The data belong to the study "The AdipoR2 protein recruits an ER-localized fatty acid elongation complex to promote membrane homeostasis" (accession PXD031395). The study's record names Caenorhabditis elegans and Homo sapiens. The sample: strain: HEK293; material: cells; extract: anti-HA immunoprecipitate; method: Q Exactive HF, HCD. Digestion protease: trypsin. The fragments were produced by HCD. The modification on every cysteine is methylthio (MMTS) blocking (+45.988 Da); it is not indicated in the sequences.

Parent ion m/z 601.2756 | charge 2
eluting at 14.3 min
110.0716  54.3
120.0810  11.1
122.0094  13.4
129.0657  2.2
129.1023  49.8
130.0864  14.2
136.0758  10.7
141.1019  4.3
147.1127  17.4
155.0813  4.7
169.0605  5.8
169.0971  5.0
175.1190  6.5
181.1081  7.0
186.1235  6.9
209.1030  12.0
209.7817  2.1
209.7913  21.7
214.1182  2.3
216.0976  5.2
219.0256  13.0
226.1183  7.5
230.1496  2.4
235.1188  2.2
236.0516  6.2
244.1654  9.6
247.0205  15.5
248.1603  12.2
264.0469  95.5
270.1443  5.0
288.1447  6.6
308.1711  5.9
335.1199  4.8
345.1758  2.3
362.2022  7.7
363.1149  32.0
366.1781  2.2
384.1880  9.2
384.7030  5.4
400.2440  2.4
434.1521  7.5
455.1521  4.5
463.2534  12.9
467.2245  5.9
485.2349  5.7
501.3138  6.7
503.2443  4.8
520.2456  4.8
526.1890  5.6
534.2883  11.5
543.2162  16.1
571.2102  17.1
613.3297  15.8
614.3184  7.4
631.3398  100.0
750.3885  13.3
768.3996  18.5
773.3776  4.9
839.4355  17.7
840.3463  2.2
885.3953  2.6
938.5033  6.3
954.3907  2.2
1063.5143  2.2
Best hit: CNVAHPATNTK
Estimated probability: 0.99
Modifications: only the fixed ones
Mass error: -1.1 ppm
Intensity explained: 82%
Bonds covered: 9 of 10
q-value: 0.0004
Stretches of unproven order: C1-N2
Peak assignments: immonium H (110.07), a1 (122.01), y1-H2O (129.10), y1-NH3 (130.09), internal PA-CO (141.10), y1 (147.11), internal PA (169.10), internal AH-CO (181.11), internal NV-CO (186.12), internal AH (209.10), internal NV (214.12), internal TN (216.10), y2-H2O (230.15), internal HP (235.12), a2 (236.05), b2-NH3 (247.02), y2 (248.16), b2 (264.05), internal PAT (270.14), internal VAH (308.17), a3 (335.12), y3-NH3 (345.18), y3 (362.20), b3 (363.11), internal PATN (384.19), y7^2 (384.70), b4 (434.15), y4 (463.25), internal PATNT (485.23), y5 (534.29), a5 (543.22), b5 (571.21), y6-H2O (613.33), y6-NH3 (614.32), y6 (631.34), y7-H2O (750.39), y7 (768.40), y8 (839.44), b8 (840.35), y9 (938.50), b9 (954.39)